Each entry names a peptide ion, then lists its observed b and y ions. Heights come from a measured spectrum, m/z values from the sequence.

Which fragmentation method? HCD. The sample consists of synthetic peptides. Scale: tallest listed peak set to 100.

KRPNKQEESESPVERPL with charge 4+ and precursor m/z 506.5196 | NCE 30
657.326 <100> <b11²⁺>
355.713 <78> <y6²⁺>
514.298 <74> <y4>
613.367 <34> <y5>
613.810 <29> <b10²⁺>
710.420 <28> <y6>
438.553 <11> <b11³⁺>
549.289 <9> <b9²⁺>
470.904 <8> <b12³⁺>
399.229 <7> <y7²⁺>
385.256 <6> <y3>
496.299 <5> <b4>
505.773 <5> <b8²⁺>
285.203 <4> <b2>
229.155 <3> <y2>
409.542 <3> <b10³⁺>
507.267 <3> <y9²⁺>
797.452 <3> <y7>
441.251 <2> <b7²⁺>
598.975 <2> <b15³⁺>
755.386 <2> <b13²⁺>
376.730 <1> <b6²⁺>
705.852 <1> <b12²⁺>

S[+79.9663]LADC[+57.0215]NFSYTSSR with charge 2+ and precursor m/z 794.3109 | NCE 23
1236.495 <100> <y10>
700.326 <97> <y6>
654.270 <57> <y11²⁺>
450.231 <53> <y4>
961.437 <50> <y8>
1121.468 <49> <y9>
352.127 <48> <b3>
847.394 <46> <y7>
349.183 <36> <y3>
613.294 <36> <y5>
1307.532 <27> <y11>
281.090 <25> <b2>
262.151 <14> <y2>
467.154 <14> <b4>
618.751 <11> <y10²⁺>
175.119 <8> <y1>
561.238 <7> <y9²⁺>
888.296 <7> <b7>

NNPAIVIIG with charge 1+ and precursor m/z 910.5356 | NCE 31
397.183 <100> <b4>
510.267 <76> <b5>
609.336 <76> <b6>
229.093 <34> <b2>
326.146 <21> <b3>
722.420 <18> <b7>
302.207 <2> <y3>
682.450 <2> <y7>
835.504 <2> <b8>

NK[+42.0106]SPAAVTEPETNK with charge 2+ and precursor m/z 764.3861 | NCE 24
285.156 <100> <b2>
1156.584 <94> <y11>
1243.616 <62> <y12>
372.188 <45> <b3>
588.299 <28> <y5>
818.389 <21> <y7>
917.457 <15> <y8>
578.796 <11> <y11²⁺>
988.495 <11> <y9>
710.383 <8> <b7>
622.312 <7> <y12²⁺>
940.473 <7> <b9>
717.341 <6> <y6>
611.315 <5> <b6>
1059.532 <4> <y10>
540.278 <3> <b5>
707.365 <3> <y13²⁺>
261.156 <2> <y2>
362.203 <2> <y3>
811.431 <2> <b8>

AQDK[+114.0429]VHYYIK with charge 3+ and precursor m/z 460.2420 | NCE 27
590.311 <100> <y8²⁺>
200.103 <30> <b2>
147.113 <29> <y1>
586.324 <17> <y4>
532.798 <15> <y7²⁺>
723.382 <12> <y5>
423.260 <11> <y3>
260.197 <10> <y2>
362.195 <8> <y5²⁺>
654.341 <8> <y9²⁺>
822.451 <8> <y6>
315.130 <4> <b3>
411.729 <4> <y6²⁺>
560.265 <4> <b8²⁺>
397.201 <3> <b6²⁺>
478.733 <2> <b7²⁺>
616.807 <2> <b9²⁺>
557.268 <1> <b4>

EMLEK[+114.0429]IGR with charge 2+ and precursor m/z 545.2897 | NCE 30
716.405 <100> <y5>
829.489 <96> <y6>
587.362 <75> <y4>
232.140 <65> <y2>
345.224 <59> <y3>
261.090 <40> <b2>
415.248 <40> <y6²⁺>
175.119 <19> <y1>
480.768 <8> <y7²⁺>
358.706 <7> <y5²⁺>
374.174 <5> <b3>
960.530 <4> <y7>
294.185 <3> <y4²⁺>
503.217 <2> <b4>
745.355 <2> <b5>
858.439 <1> <b6>

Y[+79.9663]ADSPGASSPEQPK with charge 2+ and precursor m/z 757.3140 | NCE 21
997.495 <100> <y10>
517.133 <63> <b4>
244.166 <35> <y2>
772.384 <31> <y7>
499.251 <25> <y10²⁺>
598.320 <25> <y5>
315.074 <22> <b2>
542.767 <20> <y11²⁺>
685.352 <19> <y6>
1270.462 <19> <b12>
742.244 <18> <b7>
600.281 <10> <y12²⁺>
829.276 <10> <b8>
916.308 <10> <b9>
900.442 <9> <y9>
1084.527 <9> <y11>
430.101 <8> <b3>
843.421 <5> <y8>
372.224 <4> <y3>
1199.554 <4> <y12>
671.207 <3> <b6>
1142.404 <3> <b11>
614.186 <2> <b5>
635.799 <2> <y13²⁺>

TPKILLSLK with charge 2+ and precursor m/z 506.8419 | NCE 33
456.318 <100> <y8²⁺>
686.481 <59> <y6>
147.113 <54> <y1>
407.792 <51> <y7²⁺>
814.576 <42> <y7>
573.397 <40> <y5>
347.229 <20> <y3>
199.108 <19> <b2>
753.487 <17> <b7>
260.197 <16> <y2>
460.313 <14> <y4>
327.203 <13> <b3>
440.287 <11> <b4>
666.455 <9> <b6>
866.571 <7> <b8>
911.629 <7> <y8>
553.371 <6> <b5>
377.247 <2> <b7²⁺>

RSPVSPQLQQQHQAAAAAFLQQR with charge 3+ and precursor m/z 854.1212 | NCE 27
848.437 <100> <y15²⁺>
757.895 <80> <b13²⁺>
793.413 <60> <b14²⁺>
693.865 <40> <b12²⁺>
828.932 <40> <b15²⁺>
864.450 <40> <b16²⁺>
904.500 <40> <y8>
975.537 <40> <y9>
1046.574 <40> <y10>
656.349 <20> <y12²⁺>
833.463 <20> <y7>
1174.633 <20> <y11>

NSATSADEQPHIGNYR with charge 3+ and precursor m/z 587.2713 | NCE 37
856.442 <100> <y7>
509.247 <52> <y4>
202.082 <32> <b2>
622.331 <30> <y5>
428.725 <24> <y7²⁺>
759.390 <17> <y6>
273.119 <14> <b3>
380.198 <13> <y6²⁺>
175.119 <8> <y1>
650.307 <8> <y11²⁺>
984.501 <8> <y8>
614.789 <7> <y10²⁺>
693.823 <6> <y12²⁺>
1113.544 <6> <y9>
1228.571 <6> <y10>
338.182 <4> <y2>
452.225 <4> <y3>
744.347 <3> <y13²⁺>
1299.608 <3> <y11>
1386.640 <2> <y12>
374.167 <1> <b4>

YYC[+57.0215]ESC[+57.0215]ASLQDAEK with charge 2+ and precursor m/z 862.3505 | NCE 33
1108.494 <100> <y10>
790.394 <65> <y7>
1397.567 <56> <y12>
861.431 <55> <y8>
1237.536 <52> <y11>
1021.462 <46> <y9>
327.134 <43> <b2>
462.219 <42> <y4>
487.165 <37> <b3>
590.278 <37> <y5>
703.362 <31> <y6>
347.193 <28> <y3>
147.113 <19> <y1>
276.155 <15> <y2>
699.287 <12> <y12²⁺>
616.207 <5> <b4>
703.239 <4> <b5>
780.819 <3> <y13²⁺>
511.235 <2> <y9²⁺>
1560.630 <2> <y13>

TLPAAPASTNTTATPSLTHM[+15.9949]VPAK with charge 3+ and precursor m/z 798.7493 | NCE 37
315.203 <100> <y3>
1096.582 <75> <y10>
548.795 <32> <y10²⁺>
215.139 <30> <b2>
799.413 <27> <y7>
698.365 <25> <y6>
147.113 <21> <y1>
414.271 <20> <y4>
1197.611 <20> <b13>
561.307 <17> <y5>
218.150 <14> <y2>
1268.667 <13> <y12>
599.318 <12> <y11²⁺>
999.529 <11> <y9>
1369.714 <11> <y13>
970.991 <10> <y19²⁺>
912.497 <8> <y8>
500.268 <7> <y9²⁺>
1470.762 <7> <y14>
312.192 <6> <b3>
454.266 <6> <b5>
383.229 <5> <b4>
400.210 <5> <y7²⁺>
456.752 <3> <y8²⁺>
922.465 <3> <y18²⁺>
1584.805 <3> <y15>
634.837 <2> <y12²⁺>
843.430 <2> <y16²⁺>
886.946 <2> <y17²⁺>
1772.885 <2> <y17>

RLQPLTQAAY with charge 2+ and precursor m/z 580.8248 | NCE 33
398.251 <100> <b3>
182.081 <92> <y1>
837.494 <91> <b7>
908.531 <85> <b8>
666.346 <68> <y6>
454.769 <66> <b8²⁺>
608.388 <61> <b5>
979.568 <50> <b9>
709.436 <42> <b6>
253.118 <39> <y2>
355.221 <29> <b6²⁺>
304.698 <26> <b5²⁺>
419.251 <11> <b7²⁺>
270.192 <5> <b2>
763.398 <5> <y7>
324.155 <4> <y3>
495.304 <3> <b4>
452.214 <2> <y4>